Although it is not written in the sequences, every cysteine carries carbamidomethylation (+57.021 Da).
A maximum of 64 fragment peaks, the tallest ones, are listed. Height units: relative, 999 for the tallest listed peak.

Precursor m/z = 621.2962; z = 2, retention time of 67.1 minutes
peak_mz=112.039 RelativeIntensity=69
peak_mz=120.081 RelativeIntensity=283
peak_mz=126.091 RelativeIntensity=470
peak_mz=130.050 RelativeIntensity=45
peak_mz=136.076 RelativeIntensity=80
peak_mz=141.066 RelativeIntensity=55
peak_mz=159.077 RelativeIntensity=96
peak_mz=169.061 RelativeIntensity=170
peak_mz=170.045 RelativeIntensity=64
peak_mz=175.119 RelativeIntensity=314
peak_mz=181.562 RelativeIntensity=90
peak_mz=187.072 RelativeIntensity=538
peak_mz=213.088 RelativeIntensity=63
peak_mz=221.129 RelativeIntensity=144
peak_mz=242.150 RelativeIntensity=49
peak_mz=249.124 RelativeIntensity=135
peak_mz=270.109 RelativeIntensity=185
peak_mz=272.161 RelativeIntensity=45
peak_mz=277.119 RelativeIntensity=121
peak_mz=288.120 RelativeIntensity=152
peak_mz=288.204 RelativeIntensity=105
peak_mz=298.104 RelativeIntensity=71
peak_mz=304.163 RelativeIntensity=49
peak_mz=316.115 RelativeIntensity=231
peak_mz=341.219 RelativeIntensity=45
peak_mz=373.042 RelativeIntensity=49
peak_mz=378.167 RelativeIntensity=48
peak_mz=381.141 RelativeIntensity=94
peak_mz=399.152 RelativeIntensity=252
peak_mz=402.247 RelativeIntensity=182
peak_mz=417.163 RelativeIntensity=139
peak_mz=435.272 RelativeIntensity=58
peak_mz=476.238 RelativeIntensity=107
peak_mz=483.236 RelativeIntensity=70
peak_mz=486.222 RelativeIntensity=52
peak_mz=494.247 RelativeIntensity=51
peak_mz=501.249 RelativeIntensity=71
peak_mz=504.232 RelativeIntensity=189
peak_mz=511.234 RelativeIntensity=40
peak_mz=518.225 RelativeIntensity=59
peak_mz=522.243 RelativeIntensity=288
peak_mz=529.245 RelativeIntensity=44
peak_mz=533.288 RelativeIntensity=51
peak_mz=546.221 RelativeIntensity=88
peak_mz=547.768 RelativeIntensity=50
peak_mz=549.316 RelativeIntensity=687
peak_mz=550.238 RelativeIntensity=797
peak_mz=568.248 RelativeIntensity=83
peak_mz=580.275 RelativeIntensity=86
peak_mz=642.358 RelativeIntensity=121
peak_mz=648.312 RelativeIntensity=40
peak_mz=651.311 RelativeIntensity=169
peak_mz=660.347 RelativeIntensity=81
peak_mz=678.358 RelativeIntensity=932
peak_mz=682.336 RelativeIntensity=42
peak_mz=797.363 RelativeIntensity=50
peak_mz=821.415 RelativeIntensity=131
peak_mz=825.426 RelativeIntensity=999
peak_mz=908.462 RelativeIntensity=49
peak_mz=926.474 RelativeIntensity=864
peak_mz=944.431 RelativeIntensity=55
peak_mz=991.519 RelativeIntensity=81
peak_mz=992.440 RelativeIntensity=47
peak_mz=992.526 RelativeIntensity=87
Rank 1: [Acetyl]-SGETFEFNIR, probability 99%
PTMs: acetylation on the N-terminus
Formula: C55H80N14O19
Mass error: +4.4 ppm
Explained intensity: 61%
Cleavages seen: 9 of 9
Source protein: Ubiquitin carboxyl-terminal hydrolase 6 (UBP6, P43593)
Order not fixed by the main ion series: none
Fragment annotation:
825.426	y6
678.358	y5
926.474	y7
549.316	y4
187.072	b2
175.119	y1
120.081	Imm-F
399.152	b4-H2O
316.115	b3
402.247	y3
169.061	b2-H2O
288.120	a3
221.129	TF-CO internal
417.163	b4
249.124	TF internal
277.119	FE internal
288.204	y2
159.077	a2
546.221	b5-H2O
660.347	y5-H2O
298.104	b3-H2O
547.768	y9-H2O++
908.462	y7-H2O
378.167	ETF internal
130.050	b1

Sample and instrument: Sample organism: Saccharomyces cerevisiae. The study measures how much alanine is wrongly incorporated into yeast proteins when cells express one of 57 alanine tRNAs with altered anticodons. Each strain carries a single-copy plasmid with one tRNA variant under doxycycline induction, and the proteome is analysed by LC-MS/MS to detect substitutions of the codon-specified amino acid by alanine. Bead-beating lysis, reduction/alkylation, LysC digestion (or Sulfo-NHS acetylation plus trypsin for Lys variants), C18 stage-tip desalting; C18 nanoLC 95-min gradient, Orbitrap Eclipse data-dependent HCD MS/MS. Conditions of this sample: material: cells; medium: medium lacking leucine and uracil. The peptides come from proteins digested with trypsin. Acquisition details: instrument Orbitrap Eclipse, fragmentation HCD.